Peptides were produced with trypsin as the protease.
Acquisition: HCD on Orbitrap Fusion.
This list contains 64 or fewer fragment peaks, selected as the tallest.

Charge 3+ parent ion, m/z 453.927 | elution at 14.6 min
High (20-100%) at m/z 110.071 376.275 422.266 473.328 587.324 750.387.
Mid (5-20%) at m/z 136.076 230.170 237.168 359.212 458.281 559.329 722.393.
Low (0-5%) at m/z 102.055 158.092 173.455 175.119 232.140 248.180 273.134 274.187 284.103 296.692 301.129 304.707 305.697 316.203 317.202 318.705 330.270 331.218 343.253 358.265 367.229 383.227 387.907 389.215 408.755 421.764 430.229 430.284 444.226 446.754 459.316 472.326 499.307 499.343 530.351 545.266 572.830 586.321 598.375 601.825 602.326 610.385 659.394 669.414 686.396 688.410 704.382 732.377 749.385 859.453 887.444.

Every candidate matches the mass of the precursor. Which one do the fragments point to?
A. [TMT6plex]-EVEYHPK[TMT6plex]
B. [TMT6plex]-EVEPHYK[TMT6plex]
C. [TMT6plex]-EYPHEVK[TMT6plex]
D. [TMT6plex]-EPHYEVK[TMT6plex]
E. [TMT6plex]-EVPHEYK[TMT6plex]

Option A, [TMT6plex]-EVEYHPK[TMT6plex]. Ion matches (b and y): 11 for A, 4 for B, 2 for C, 2 for D and 3 for E.

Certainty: high, 99%
Ion assignments: immonium E at 102.06, immonium H at 110.07, immonium Y at 136.08, tag ion at 230.17, y2 2+ at 237.17, int YH-CO at 273.13, int YH at 301.13, y3 2+ at 305.70, a1 at 331.22, y1-H2O at 358.27, b1 at 359.21, y1 at 376.28, a2 at 430.28, b5 2+ at 444.23, b2 at 458.28, y2 at 473.33, a3 at 559.33, b3 at 587.32, y3 at 610.39, a4 at 722.39, b4-H2O at 732.38, b4 at 750.39, a5 at 859.45, b5 at 887.44